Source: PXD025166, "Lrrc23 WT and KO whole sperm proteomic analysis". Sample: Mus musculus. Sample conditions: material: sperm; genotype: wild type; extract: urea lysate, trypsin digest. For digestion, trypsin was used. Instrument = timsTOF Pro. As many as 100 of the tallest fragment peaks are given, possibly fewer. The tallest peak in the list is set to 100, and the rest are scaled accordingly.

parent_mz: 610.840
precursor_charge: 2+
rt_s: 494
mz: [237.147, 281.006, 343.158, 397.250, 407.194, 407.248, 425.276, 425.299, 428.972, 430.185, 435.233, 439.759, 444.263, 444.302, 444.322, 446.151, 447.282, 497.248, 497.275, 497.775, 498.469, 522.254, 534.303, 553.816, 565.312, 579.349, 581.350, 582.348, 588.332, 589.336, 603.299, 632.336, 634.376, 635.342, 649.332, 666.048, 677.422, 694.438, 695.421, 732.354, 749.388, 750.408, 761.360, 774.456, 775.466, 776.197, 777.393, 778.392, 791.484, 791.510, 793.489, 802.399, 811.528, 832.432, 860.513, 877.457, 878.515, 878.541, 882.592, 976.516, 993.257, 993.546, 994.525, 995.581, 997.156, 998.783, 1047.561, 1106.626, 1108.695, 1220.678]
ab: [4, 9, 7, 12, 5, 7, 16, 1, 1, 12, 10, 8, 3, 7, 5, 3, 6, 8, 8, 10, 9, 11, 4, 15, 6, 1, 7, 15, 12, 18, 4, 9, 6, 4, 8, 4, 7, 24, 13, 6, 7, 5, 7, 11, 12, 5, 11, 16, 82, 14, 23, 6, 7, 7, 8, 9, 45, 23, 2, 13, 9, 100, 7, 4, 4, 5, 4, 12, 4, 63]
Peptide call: [+57.0215]-GLDSPLHVVAR
Conf.: medium, 70%
Peak assignments:
343.158: b_3
430.185: b_4
435.233: int. SPLH
439.759: y_8^2
497.275: y_9^2
553.816: y_10^2
581.350: y_5
694.438: y_6
749.388: a_7
774.456: y_7-NH3
777.393: b_7
791.484: y_7
860.513: y_8-H2O
878.515: y_8
976.516: y_9-NH3
993.546: y_9
1106.626: y_10